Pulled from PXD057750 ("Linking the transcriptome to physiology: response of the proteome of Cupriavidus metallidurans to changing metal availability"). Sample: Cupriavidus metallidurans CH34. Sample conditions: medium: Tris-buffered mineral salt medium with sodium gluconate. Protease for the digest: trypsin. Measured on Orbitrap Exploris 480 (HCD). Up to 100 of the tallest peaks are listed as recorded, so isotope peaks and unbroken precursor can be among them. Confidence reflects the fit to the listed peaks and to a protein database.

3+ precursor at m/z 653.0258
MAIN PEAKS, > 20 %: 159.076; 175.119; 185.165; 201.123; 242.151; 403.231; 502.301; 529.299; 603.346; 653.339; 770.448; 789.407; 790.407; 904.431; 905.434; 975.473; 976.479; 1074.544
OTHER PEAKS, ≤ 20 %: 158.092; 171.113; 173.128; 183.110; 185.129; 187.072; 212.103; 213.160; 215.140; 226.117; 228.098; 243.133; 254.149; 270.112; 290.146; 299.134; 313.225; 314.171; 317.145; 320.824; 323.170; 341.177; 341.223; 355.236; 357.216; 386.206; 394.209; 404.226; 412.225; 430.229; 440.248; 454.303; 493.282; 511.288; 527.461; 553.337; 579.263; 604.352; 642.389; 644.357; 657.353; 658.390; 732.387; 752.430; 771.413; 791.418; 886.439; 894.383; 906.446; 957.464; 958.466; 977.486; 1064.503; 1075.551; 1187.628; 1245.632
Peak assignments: 175.119 is y_1 +R | 290.146 is y_2 +D | 403.231 is y_3 +I | 502.301 is y_4 +V | 603.346 is y_5 +T | 732.387 is y_6 +E | 789.407 is y_7 +G | 904.431 is y_8 +D | 975.473 is y_9 +A | 1074.544 is y_10 +V | 1187.628 is y_11 +L | 159.076 is b_2 +AS | 317.145 is b_4 +AS | 430.229 is b_5 +L | 529.299 is b_6 +V | 642.389 is b_7 +I | 770.448 is b_9 +AG | 158.092 is y_1-NH3 | 386.206 is y_3-NH3 | 957.464 is y_9-H2O | 212.103 is b_3-H2O | 299.134 is b_4-H2O | 412.225 is b_5-H2O | 511.288 is b_6-H2O | 752.430 is b_9-H2O | 171.113 is GL internal | 173.128 is SL-CO internal | 185.129 is IA internal | 185.165 is LV-CO internal | 187.072 is AD internal | 201.123 is SL internal | 213.160 is LV internal | 242.151 is IAG internal | 355.236 is IAGL internal | 604.352 is y_5 13C | 790.407 is y_7 13C | 791.418 is y_7 13C2 | 905.434 is y_8 13C | 958.466 is y_9-H2O 13C | 976.479 is y_9 13C | 977.486 is y_9 13C2 | 1075.551 is y_10 13C
Best candidate: ASASLVIAGLVADGETVIDR
P(correct): 0.99
Mods: none; Error: +1.4 ppm; Share of listed intensity explained: 79%; Protein match: UDP-N-acetylglucosamine 1-carboxyvinyltransferase (murA, Q1LIA4); Neutral mass: 1956.056 Da